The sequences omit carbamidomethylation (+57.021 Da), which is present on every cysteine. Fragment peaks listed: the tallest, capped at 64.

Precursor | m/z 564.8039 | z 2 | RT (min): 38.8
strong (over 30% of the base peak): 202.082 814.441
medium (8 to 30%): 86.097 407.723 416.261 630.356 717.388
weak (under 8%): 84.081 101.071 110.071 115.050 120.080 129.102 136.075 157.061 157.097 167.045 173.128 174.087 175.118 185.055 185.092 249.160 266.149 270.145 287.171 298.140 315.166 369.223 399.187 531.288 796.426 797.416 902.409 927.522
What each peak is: {"175.118": "y1", "416.261": "y3", "531.288": "y4", "630.356": "y5", "717.388": "y6", "814.441": "y7", "407.723": "y7++", "927.522": "y8", "202.082": "b2", "315.166": "b3", "796.426": "y7-H2O", "797.416": "y7-NH3", "185.055": "b2-NH3", "298.140": "b3-NH3", "174.087": "a2", "287.171": "a3", "157.097": "int(PS-CO)", "185.092": "int(PS)", "399.187": "int(PSVD)", "86.097": "L/I immonium", "101.071": "Q immonium"}
First choice: SNLPSVDQLR [99%]
Chemical formula: C47H81N15O17 | Calculated monoisotopic mass: 1127.5935 Da | Mass error: -0.2 ppm | Explained intensity: 92% | Backbone bonds with an ion: 7 of 9 | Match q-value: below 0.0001 | From protein: GYF domain-containing protein (SMACR_07280, A0A8S8ZI36) | Species: Sordaria macrospora | Order taken from the database: S1-N2, Q8-L9

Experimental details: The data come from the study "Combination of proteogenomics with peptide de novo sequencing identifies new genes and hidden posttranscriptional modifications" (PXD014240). Organism: Sordaria macrospora. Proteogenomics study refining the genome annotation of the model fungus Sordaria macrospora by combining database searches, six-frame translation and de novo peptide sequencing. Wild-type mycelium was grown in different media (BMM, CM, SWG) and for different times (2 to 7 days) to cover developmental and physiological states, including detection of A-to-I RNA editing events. Recorded for this sample: strain: R19027 (wild type); genotype: wild type; genome: PRJNA391581; material: mycelium; time: 7 days; medium: BMM liquid medium; method: trypsin digestion, pH 8. Peptides were produced with trypsin as the protease.